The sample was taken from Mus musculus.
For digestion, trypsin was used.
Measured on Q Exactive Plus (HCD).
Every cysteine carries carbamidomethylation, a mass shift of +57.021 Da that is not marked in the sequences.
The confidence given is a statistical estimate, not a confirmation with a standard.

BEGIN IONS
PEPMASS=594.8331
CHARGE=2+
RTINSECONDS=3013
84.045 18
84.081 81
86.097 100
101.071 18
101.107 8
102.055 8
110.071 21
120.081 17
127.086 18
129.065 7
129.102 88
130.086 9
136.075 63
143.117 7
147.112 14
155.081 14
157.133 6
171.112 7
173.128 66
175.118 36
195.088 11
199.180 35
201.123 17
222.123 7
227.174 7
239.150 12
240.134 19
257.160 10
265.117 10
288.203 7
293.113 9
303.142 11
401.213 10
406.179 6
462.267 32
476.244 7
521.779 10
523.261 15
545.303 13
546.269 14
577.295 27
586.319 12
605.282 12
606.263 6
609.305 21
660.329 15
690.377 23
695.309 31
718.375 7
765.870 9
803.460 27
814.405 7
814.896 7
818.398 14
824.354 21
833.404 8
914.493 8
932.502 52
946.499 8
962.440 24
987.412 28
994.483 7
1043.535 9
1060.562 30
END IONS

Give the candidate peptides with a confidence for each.
KQELIDSISR
How sure: 99%

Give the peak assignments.
L/I immonium at 86.097, K-NH3 immonium at 84.081, y8 at 932.502, y1 at 175.118, y4 at 462.267, y9 at 1060.562, y7 at 803.460, y5 at 577.295, y6 at 690.377, b2-NH3 at 240.134, E-H2O immonium at 84.045, Q immonium at 101.071, precursor-NH3++ at 586.319, b2-H2O at 239.150, b2 at 257.160, y9-H2O++ at 521.779, y9-NH3 at 1043.535, a1 at 101.107, E immonium at 102.055, y8-H2O at 914.493
Probable second peptide in the scan: SIYEGDNSFR [z=2] - b2 at 201.123, y4 at 523.261, y6 at 695.309, y7 at 824.354, y8 at 987.412